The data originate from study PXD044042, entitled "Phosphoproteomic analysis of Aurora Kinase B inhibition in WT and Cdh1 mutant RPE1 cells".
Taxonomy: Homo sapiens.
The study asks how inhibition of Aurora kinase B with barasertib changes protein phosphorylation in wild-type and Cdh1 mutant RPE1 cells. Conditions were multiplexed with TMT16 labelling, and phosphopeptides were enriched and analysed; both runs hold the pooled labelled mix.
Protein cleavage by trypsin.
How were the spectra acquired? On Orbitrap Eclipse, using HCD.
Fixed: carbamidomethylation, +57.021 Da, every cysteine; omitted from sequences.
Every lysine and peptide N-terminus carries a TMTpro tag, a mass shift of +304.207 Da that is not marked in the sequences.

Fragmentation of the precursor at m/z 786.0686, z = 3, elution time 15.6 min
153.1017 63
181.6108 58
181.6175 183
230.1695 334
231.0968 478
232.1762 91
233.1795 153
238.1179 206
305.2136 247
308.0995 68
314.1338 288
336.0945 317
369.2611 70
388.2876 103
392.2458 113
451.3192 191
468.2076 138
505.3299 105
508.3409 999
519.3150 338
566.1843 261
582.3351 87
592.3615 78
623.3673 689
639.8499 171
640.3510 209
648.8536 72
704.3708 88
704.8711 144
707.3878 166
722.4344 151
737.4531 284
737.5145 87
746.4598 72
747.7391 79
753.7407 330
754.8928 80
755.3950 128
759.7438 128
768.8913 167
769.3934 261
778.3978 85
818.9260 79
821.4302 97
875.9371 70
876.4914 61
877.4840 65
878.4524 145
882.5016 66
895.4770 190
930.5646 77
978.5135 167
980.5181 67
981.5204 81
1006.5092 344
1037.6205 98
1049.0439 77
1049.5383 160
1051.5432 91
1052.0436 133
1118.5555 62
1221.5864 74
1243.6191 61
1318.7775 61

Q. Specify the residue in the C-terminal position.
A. K (lysine).

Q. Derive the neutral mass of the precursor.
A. Applying (m/z − 1.00728) × 3 yields 2355.184 Da.

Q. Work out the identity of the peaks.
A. y1 +K (451.32), y2 +G (508.34), y3 +D (623.37), y4 +V (722.43), y6 +EE (980.52), b1 +K (737.51), b1++ (369.26), b5 (1037.62), b5++ (519.32), y9-H3PO4 (1221.59), b7-H2O (1243.62), b7-H3PO4++ (582.34), b8-H3PO4++ (639.85), b9-H3PO4++ (704.37), b10-H3PO4++ (768.89), b12-H3PO4++ (875.94), tag ion (305.21), b8-H3PO4++ M+1 (640.35), b9-H3PO4++ M+1 (704.87), b10-H3PO4++ M+1 (769.39), y6 M+1 (981.52)

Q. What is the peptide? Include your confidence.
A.
1. KGAGDGS(+79.97)DEEVDGK (firm, 99%)

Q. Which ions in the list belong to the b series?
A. b1 and b5.